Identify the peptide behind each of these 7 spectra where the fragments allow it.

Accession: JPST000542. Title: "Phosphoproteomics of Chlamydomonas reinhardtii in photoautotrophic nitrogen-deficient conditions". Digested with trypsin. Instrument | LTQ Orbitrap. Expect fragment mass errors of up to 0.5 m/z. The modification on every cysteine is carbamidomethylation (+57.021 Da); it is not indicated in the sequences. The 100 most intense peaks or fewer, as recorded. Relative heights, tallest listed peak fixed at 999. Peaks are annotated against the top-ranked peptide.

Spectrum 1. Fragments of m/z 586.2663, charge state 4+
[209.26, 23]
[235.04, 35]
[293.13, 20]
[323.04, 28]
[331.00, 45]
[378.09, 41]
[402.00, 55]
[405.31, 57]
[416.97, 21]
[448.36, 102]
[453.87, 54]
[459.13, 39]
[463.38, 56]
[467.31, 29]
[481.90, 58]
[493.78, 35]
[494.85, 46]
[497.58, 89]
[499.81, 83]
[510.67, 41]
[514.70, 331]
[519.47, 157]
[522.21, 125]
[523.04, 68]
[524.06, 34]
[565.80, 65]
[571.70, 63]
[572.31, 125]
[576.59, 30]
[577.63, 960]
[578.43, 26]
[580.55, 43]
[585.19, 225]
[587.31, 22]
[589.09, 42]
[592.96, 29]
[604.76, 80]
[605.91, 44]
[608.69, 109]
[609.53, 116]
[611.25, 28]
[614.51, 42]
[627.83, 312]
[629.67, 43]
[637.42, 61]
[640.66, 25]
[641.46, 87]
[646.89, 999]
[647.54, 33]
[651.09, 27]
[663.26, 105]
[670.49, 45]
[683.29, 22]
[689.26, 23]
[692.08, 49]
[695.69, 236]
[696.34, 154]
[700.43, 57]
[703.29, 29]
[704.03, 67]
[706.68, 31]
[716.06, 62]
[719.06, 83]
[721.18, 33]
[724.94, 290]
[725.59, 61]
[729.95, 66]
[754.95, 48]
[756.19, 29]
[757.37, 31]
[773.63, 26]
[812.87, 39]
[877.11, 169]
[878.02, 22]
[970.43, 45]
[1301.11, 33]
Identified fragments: 514.70 (y5), 637.42 (y12^2), 812.87 (y15^2), 877.11 (y17^2), 608.69 (y18^3), 627.83 (y19^3), 646.89 (y20^3), 695.69 (y21^3), 724.94 (y22^3), 519.47 (b6), 663.26 (y21-H3PO4^3), 572.31 (b7-H2O), 700.43 (b9-H2O), 577.63 (b19-H3PO4^3)
Suggested sequence: GLSM[Oxidation]GGAGAPSS[Phospho]PNRPSHAGANPR (more likely than not, 70%); or GLSM[Oxidation]GGAGAPS[Phospho]SPNRPSHAGANPR (less likely, 15%); or GLSM[Oxidation]GGAGAPSSPNRPS[Phospho]HAGANPR (less likely, 10%)
Measured neutral mass: 2341.036 Da

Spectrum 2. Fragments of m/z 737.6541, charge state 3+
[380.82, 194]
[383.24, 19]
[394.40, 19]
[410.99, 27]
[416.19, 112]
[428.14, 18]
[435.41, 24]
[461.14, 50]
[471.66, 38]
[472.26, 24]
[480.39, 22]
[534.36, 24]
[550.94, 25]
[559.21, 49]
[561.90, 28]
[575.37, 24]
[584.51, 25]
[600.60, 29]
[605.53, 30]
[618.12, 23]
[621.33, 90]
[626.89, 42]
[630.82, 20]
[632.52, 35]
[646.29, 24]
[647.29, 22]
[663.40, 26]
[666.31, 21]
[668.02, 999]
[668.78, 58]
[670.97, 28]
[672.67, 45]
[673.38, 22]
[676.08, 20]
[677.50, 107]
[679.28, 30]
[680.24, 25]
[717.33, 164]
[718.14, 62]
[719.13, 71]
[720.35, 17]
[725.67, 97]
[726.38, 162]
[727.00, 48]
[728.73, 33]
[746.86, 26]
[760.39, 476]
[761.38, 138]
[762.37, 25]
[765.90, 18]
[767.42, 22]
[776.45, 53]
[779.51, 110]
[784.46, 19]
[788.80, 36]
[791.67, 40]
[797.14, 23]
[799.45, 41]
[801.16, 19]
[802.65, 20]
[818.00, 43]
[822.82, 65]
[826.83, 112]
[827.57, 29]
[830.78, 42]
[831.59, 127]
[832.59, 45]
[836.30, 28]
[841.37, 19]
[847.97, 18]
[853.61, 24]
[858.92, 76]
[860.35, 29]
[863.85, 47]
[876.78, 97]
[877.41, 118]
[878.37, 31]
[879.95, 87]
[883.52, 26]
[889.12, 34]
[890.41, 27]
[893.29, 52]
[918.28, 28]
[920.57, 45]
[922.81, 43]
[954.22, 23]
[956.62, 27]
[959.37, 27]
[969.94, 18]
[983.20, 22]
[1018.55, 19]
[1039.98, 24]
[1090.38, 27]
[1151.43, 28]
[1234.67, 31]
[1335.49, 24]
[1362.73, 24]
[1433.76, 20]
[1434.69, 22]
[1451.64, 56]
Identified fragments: 435.41 (y3), 534.36 (y4), 663.40 (y5), 760.39 (y6), 380.82 (y6^2), 831.59 (y7), 416.19 (y7^2), 561.90 (y9^2), 668.02 (y11^2), 826.83 (y14^2), 883.52 (y15^2), 559.21 (b4), 776.45 (b6), 877.41 (b7), 1451.64 (b12), 621.33 (b5-H3PO4), 779.51 (b7-H3PO4), 677.50 (b12-H3PO4^2), 717.33 (b12-H2O^2), 879.95 (b15-H2O^2), 761.38 (y6 M+1), 832.59 (y7 M+1), 878.37 (b7 M+1)
Suggested sequence: T[Phospho]YTICGTPDYQAPEVIM[Oxidation]R (about even, 60%); or TYT[Phospho]ICGTPDYQAPEVIM[Oxidation]R (less likely, 30%); or TY[Phospho]TICGTPDYQAPEVIM[Oxidation]R (less likely, 5%)
Measured neutral mass: 2209.940 Da

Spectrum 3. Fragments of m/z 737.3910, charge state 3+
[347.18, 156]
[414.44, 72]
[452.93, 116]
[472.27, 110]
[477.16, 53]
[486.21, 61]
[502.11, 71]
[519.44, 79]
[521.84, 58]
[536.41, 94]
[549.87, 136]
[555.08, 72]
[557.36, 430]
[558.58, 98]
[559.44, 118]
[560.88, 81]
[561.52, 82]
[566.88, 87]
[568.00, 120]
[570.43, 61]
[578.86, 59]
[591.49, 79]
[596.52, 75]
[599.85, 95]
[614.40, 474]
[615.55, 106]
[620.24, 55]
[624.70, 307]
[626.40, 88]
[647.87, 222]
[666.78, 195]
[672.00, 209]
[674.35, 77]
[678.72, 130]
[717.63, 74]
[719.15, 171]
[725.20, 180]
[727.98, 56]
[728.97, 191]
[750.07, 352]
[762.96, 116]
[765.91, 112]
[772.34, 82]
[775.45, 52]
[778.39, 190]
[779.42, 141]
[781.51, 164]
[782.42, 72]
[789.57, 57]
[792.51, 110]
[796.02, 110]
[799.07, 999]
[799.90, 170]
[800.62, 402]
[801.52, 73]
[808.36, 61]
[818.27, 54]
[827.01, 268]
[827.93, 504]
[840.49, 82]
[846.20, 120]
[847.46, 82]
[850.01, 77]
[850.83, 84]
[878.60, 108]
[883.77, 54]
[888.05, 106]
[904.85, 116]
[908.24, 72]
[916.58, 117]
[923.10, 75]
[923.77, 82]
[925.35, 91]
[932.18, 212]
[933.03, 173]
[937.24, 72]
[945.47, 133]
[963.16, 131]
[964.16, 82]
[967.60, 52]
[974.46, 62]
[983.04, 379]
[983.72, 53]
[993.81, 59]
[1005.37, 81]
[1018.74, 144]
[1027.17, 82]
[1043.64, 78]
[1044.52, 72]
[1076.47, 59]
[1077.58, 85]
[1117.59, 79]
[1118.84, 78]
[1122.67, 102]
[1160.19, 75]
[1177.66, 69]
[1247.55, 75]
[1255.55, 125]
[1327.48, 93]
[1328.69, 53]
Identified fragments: 347.18 (y3), 557.36 (y5), 614.40 (y6), 800.62 (y8), 536.41 (b4), 847.46 (b7), 568.00 (b10^2), 1247.55 (b11), 624.70 (b11^2), 799.07 (b14^2), 983.04 (b18^2), 945.47 (y9-H2O), 1117.59 (b10-NH3), 750.07 (b14-H3PO4^2), 827.01 (b16-H3PO4^2), 883.77 (b17-H3PO4^2), 778.39 (b15-H3PO4^2 or y15-H2O^2), 1018.74 (b19^2 or y19-H2O^2), 615.55 (y6 M+1), 801.52 (y8 M+1)
Suggested sequence: RLS[Phospho]VTLPSSLLYGEGPLTAR (about even, 45%); or RLSVT[Phospho]LPSSLLYGEGPLTAR (less likely, 35%); or RLSVTLPSS[Phospho]LLYGEGPLTAR (less likely, 10%); or RLSVTLPS[Phospho]SLLYGEGPLTAR (less likely, 5%)
Measured neutral mass: 2209.151 Da

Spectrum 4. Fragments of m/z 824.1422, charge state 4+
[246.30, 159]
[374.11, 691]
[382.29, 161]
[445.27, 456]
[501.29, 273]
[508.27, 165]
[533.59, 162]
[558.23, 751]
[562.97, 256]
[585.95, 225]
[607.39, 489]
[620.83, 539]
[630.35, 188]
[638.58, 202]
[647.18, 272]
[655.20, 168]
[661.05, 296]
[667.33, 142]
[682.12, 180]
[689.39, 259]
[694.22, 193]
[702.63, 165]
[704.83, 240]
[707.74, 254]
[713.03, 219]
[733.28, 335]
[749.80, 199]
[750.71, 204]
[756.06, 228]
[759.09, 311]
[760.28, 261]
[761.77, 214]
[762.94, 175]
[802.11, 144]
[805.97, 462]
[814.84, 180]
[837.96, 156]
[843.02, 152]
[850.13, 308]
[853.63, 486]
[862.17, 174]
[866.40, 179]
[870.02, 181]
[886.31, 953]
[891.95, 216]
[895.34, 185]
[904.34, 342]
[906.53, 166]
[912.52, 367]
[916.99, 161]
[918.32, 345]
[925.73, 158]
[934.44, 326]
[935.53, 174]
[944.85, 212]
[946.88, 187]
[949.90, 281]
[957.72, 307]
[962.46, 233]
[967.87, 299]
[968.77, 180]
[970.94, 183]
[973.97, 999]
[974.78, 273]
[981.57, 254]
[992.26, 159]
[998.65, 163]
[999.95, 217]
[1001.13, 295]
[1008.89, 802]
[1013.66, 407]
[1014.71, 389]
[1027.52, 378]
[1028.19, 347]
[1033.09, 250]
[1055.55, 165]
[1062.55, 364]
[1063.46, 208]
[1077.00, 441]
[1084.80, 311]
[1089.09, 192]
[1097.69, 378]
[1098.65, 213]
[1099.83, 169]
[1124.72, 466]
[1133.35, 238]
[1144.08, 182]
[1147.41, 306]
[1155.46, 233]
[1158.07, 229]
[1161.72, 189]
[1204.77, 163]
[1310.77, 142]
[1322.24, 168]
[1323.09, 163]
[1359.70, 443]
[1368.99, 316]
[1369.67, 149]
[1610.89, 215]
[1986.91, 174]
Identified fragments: 246.30 (y2), 374.11 (y3), 445.27 (y4), 558.23 (y5), 886.31 (y8), 957.72 (y9), 934.44 (y21^2), 1027.52 (y23^2), 1147.41 (y26^2), 904.34 (b11), 1001.13 (b12), 620.83 (b15^2), 1133.35 (b28^2), 1204.77 (b30^2), 1368.99 (b33^2), 761.77 (b19-H2O^2), 814.84 (b21-H3PO4^2), 1089.09 (b27-H2O^2), 1084.80 (b28-H3PO4^2), 1124.72 (b28-H2O^2), 1155.46 (b30-H3PO4^2), 1359.70 (b33-H2O^2), 992.26 (y22^2 or b26-H3PO4^2)
Suggested sequence: GGAAS[Phospho]PGGTPAPPAAADGGGEAAAAALAAAQAELAQAR (about even, 55%); or GGAASPGGT[Phospho]PAPPAAADGGGEAAAAALAAAQAELAQAR (less likely, 30%)
Measured neutral mass: 3292.540 Da

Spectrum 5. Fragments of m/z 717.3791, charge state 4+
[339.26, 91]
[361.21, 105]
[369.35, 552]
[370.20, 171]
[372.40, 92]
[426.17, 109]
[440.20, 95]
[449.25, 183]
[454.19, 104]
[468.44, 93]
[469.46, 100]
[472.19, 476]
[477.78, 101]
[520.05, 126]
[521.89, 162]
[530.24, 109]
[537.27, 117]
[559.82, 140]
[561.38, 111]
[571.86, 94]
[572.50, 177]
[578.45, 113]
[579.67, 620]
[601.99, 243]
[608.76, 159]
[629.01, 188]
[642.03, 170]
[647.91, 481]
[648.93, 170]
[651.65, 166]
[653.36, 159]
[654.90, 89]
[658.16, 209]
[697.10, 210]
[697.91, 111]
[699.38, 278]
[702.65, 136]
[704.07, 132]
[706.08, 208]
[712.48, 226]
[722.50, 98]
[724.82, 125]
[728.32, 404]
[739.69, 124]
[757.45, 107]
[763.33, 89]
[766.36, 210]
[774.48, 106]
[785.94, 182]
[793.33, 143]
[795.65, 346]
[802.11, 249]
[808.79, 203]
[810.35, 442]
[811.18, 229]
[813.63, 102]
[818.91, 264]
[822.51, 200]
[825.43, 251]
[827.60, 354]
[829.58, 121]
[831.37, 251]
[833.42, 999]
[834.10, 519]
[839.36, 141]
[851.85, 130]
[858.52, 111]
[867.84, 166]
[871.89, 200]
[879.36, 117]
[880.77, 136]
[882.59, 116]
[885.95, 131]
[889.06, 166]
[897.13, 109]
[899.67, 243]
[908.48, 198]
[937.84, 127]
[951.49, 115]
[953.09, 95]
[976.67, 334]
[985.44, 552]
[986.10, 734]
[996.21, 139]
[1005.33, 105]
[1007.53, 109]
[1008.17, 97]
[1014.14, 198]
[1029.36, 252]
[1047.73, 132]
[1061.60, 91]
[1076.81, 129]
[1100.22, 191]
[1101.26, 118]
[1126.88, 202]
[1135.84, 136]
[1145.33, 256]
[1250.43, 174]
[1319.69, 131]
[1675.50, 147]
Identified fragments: 369.35 (y3), 579.67 (y5), 831.37 (y15^2), 908.48 (y17^2), 985.44 (y19^2), 1029.36 (y20^2), 1100.22 (y22^2), 472.19 (b5), 810.35 (b9), 795.65 (b18^2), 561.38 (y5-H2O), 728.32 (y6-H2O), 454.19 (b5-H2O), 976.67 (y19-H2O^2 or b11-H2O), 370.20 (y3 M+1), 811.18 (b9 M+1)
Suggested sequence: TTAVVPVAASPGPGLVTATSETLS[Phospho]PLPPR (about even, 60%); or TTAVVPVAASPGPGLVT[Phospho]ATSETLSPLPPR (less likely, 15%); or TTAVVPVAASPGPGLVTAT[Phospho]SETLSPLPPR (less likely, 5%); or another sequence or form (less likely, 20%)
Measured neutral mass: 2865.487 Da

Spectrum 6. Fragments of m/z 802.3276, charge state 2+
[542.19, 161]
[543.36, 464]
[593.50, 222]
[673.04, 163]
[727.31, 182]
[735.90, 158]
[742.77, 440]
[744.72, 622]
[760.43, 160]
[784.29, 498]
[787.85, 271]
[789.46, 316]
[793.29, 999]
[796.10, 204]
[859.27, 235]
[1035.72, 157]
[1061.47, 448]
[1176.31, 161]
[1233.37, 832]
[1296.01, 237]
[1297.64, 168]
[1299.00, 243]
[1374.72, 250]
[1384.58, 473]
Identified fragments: 1061.47 (y9), 1176.31 (y10), 1233.37 (y11), 543.36 (b6), 859.27 (b9), 1297.64 (b12), 1384.58 (b13), 727.31 (y6-H2O), 793.29 (p-H2O^2)
Suggested sequence: ASLVGDSTQT[Phospho]QESNS (about even, 55%); or ASLVGDS[Phospho]TQTQESNS (less likely, 15%); or ASLVGDST[Phospho]QTQESNS (less likely, 10%); or ASLVGDSTQTQES[Phospho]NS (less likely, 5%); or another sequence or form (less likely, 15%)
Measured neutral mass: 1602.641 Da

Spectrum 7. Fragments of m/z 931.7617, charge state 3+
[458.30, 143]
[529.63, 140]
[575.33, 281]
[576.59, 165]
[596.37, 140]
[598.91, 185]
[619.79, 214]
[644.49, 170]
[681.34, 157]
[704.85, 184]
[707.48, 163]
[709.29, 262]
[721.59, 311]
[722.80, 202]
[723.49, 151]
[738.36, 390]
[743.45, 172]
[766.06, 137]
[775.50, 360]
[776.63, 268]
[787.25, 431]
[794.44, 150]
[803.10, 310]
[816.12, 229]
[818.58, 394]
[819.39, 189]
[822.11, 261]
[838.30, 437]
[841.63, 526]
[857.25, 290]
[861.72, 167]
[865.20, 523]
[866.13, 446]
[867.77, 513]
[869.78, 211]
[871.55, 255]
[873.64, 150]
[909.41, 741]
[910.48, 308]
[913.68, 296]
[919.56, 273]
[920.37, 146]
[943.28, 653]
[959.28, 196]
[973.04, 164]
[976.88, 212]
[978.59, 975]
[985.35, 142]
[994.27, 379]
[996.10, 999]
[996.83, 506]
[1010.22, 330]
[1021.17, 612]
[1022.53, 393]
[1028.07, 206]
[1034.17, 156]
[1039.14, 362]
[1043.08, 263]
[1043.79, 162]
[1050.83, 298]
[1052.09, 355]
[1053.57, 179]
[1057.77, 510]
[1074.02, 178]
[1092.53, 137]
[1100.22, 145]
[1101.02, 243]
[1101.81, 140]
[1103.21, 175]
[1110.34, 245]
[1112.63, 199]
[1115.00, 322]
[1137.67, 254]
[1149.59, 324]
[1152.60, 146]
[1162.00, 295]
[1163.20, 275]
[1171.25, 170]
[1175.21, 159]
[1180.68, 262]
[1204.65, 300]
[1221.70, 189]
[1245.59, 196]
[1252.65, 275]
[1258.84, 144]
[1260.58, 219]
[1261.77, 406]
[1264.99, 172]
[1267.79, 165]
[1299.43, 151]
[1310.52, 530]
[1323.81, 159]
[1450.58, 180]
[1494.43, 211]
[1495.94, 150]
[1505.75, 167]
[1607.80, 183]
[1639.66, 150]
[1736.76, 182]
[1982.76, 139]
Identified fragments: 575.33 (y5), 775.50 (y7), 1057.77 (y10), 743.45 (y14^2), 787.25 (y15^2), 943.28 (y19^2), 978.59 (y20^2), 1043.08 (y21^2), 596.37 (b7), 709.29 (b8), 838.30 (b9), 909.41 (b10), 1221.70 (b14), 1736.76 (b19), 1010.22 (b22^2), 1053.57 (b23^2), 1110.34 (b24^2), 1310.52 (b28^2), 1101.02 (b24-H2O^2), 1204.65 (b27-H3PO4^2), 910.48 (b10 M+1)
Suggested sequence: DPLGAAALEASPGASM[Oxidation]GGS[Phospho]PGQSLSAEIR (about even, 55%); or DPLGAAALEASPGAS[Phospho]M[Oxidation]GGSPGQSLSAEIR (less likely, 30%); or another sequence or form (less likely, 15%)
Measured neutral mass: 2792.263 Da